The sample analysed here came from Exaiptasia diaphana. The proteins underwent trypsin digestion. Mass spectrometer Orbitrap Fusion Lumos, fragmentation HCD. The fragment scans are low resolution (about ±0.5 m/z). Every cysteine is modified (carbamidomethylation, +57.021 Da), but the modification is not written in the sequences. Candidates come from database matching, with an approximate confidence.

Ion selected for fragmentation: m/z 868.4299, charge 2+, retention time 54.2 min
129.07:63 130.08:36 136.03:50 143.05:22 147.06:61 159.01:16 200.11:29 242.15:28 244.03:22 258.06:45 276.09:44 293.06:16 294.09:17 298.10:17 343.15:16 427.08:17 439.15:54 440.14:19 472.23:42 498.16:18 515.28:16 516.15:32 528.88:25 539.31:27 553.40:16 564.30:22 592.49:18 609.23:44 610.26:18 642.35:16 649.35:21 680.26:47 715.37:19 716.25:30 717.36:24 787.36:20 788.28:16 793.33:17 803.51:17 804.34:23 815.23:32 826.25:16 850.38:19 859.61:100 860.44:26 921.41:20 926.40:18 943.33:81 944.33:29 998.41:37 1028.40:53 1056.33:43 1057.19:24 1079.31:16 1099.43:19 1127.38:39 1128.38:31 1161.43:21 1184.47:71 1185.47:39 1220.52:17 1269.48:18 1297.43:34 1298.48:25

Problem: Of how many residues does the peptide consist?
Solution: 15 amino acid residues.

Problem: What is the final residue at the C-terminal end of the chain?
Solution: Lysine, K.

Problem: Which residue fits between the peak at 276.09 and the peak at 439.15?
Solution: The gap amounts to 163.06; the matching residue is tyrosine (Y) at residue mass 163.06.

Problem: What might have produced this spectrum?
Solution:
- ERDDAEVQIAGLYEK - secure

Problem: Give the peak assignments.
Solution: 129.07 [y1-H2O], 136.03 [Imm-Y], 147.06 [y1], 258.06 [a2], 276.09 [y2], 439.15 [y3], 440.14 [y3 13C], 472.23 [b8^2], 498.16 [b4-H2O], 516.15 [b4], 528.88 [b9^2], 564.30 [b10^2], 609.23 [y5], 610.26 [y5 13C], 649.35 [b12^2], 680.26 [y6], 716.25 [b6], 793.33 [y7], 804.34 [y14^2], 815.23 [b7], 859.61 [precursor-H2O^2], 921.41 [y8], 926.40 [b8-NH3], 943.33 [b8], 944.33 [b8 13C], 1056.33 [b9], 1057.19 [b9 13C], 1099.43 [a10], 1127.38 [b10], 1128.38 [b10 13C], 1184.47 [b11], 1185.47 [b11 13C], 1220.52 [y11], 1297.43 [b12], 1298.48 [b12 13C]

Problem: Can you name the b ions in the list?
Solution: b4, b6, b7, b8, b9, b10, b11 and b12.

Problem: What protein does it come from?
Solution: Uncharacterized protein (A0A913XCH2), residues 810 to 824; it is shared, with other genes numbering 1.

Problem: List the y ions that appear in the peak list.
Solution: y1, y2, y3, y5, y6, y7, y8, y11 and y14.

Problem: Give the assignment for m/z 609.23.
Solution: m/z 609.23 is identified as y5, representing the last 5 residues (GLYEK), charge 1+.